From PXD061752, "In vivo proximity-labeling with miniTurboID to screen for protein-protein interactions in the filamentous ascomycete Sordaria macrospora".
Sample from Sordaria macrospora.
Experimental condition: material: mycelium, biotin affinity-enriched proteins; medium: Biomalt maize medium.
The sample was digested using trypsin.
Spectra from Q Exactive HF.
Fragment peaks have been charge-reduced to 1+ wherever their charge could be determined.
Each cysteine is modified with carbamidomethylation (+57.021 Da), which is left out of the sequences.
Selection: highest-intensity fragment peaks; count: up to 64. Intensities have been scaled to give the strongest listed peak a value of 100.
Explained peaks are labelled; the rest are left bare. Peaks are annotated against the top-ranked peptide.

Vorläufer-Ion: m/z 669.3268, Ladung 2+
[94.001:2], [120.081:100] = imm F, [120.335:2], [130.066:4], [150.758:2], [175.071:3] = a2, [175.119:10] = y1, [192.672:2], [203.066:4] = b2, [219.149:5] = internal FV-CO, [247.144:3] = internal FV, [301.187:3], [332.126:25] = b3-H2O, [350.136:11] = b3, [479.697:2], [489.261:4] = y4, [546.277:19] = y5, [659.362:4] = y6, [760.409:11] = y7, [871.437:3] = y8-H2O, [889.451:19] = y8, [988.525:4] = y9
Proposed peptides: {"DSFVETLGGWAR": 0.99}
Mods: none
Molecular formula: C60H88N16O19
Theoretical neutral mass: 1336.6412 Da
Matched intensity: 92%
Protein match: Biotin carboxylase (SMACR_09567, A0A8S8ZG96)
Position in protein: 1887-1898
Protein's organism: Sordaria macrospora
Precursor neutral mass: 1336.639 Da
Residues the ladder does not order: D1-S2, G9-A11